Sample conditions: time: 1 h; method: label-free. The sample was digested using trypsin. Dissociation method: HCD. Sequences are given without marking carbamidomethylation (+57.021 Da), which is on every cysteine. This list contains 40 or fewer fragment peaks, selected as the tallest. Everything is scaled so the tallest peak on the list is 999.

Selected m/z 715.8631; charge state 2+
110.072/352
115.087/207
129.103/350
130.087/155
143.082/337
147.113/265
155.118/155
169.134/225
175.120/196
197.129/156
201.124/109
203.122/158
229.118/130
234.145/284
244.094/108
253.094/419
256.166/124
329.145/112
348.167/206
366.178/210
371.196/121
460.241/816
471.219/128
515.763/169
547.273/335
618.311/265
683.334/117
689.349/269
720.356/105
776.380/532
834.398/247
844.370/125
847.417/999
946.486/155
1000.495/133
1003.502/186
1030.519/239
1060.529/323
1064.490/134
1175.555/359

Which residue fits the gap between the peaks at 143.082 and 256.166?
Observed difference: 113.084. Matching residue: leucine or isoleucine (L/I). Residue mass: 113.084.

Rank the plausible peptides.
1) AALDGGVASAASPESK 0.99

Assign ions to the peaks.
115.087 -> a2, 129.103 -> y1-H2O, 130.087 -> y1-NH3, 143.082 -> b2, 147.113 -> y1, 201.124 -> internal-LD-CO, 229.118 -> internal-LD, 234.145 -> y2, 256.166 -> b3, 329.145 -> internal-DGGV, 371.196 -> b4, 460.241 -> y4, 547.273 -> y5, 618.311 -> y6, 689.349 -> y7, 776.380 -> y8, 847.417 -> y9, 946.486 -> y10, 1003.502 -> y11, 1060.529 -> y12, 1175.555 -> y13

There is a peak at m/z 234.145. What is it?
The peak at m/z 234.145 is y2: the last 2 residues (SK), charge 1+.

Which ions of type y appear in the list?
y1, y2, y4, y5, y6, y7, y8, y9, y10, y11, y12 and y13.